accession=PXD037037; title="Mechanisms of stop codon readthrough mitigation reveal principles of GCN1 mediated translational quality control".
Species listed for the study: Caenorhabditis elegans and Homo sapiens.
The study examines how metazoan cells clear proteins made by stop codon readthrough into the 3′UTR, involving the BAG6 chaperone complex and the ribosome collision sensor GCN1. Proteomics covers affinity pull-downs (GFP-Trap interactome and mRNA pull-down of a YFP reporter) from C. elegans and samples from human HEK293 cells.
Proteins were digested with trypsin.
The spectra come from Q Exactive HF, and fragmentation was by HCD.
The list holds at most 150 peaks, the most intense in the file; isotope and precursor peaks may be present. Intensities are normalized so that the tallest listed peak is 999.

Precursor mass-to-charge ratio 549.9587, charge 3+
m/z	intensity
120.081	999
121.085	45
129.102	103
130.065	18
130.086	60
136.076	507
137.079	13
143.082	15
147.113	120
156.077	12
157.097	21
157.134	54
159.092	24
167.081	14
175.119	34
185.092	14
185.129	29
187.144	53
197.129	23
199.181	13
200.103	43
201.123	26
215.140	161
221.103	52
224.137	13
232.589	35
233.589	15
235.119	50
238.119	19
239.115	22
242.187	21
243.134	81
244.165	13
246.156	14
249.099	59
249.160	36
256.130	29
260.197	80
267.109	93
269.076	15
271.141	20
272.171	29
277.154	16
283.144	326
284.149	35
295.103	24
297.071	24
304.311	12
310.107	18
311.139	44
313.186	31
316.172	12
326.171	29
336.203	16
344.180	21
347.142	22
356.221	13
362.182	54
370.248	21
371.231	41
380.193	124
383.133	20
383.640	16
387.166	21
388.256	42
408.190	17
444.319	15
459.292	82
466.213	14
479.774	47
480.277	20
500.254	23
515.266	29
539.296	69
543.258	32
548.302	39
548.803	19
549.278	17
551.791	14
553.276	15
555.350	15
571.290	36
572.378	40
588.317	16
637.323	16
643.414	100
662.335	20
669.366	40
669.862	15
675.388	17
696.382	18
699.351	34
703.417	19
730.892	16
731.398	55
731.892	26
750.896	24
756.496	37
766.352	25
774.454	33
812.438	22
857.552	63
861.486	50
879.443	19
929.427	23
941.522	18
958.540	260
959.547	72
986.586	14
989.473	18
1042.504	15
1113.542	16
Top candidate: FYLEHPSAMLAQLK
Probability correct: 99%
Modifications: none
Molecular formula: C77H118N18O20S
Monoisotopic mass: 1646.8490 Da
Precursor mass error: +3.2 ppm
Intensity explained: 76%
Bond coverage: 12 of 13
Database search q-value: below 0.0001
From protein: Lipoamide acyltransferase component of branched-chain alpha-keto acid dehydrogenase complex, mitochondrial (dbt-1, Q23571)
Residues: 435-448
Measured neutral mass: 1646.854 Da
Peak labels:
  147.113 y1+ +K
  260.197 y2+ +L
  388.256 y3+ +Q
  459.292 y4+ +A
  572.378 y5+ +L
  703.417 y6+ +M
  774.454 y7+ +A
  861.486 y8+ +S
  958.540 y9+ +P
  479.774 y9++
  548.302 y10++ +H
  669.366 y12++ +LE
  750.896 y13++ +Y
  311.139 b2+ +FY
  129.102 y1-H2O+
  130.086 y1-NH3+
  242.187 y2-H2O+
  370.248 y3-H2O+
  371.231 y3-NH3+
  555.350 y5-NH3+
  941.522 y9-NH3+
  539.296 y10-H2O++
  283.144 a2+
  157.097 internal PS-CO
  157.134 internal LA-CO
  167.081 internal PS-H2O
  185.092 internal PS
  185.129 internal LA
  200.103 internal AQ
  215.140 internal LE-CO
  235.119 internal HP
  238.119 internal PSA-H2O
  239.115 internal EH-CO
  243.134 internal LE
  249.099 internal EH-H2O
  249.160 internal YL-CO
  256.130 internal PSA
  267.109 internal EH
  277.154 internal YL
  313.186 internal LAQ
  316.172 internal AML
  362.182 internal LEH-H2O
  380.193 internal LEH
  500.254 internal PSAML
  543.258 internal YLEH
  571.290 internal PSAMLA
  120.081 imm(F)
  136.076 imm(Y)
  121.085 imm(F) M+1
  137.079 imm(Y) M+1
  284.149 a2+ M+1
  480.277 y9++ M+1
  548.803 y10++ M+1
  669.862 y12++ M+1
  959.547 y9+ M+1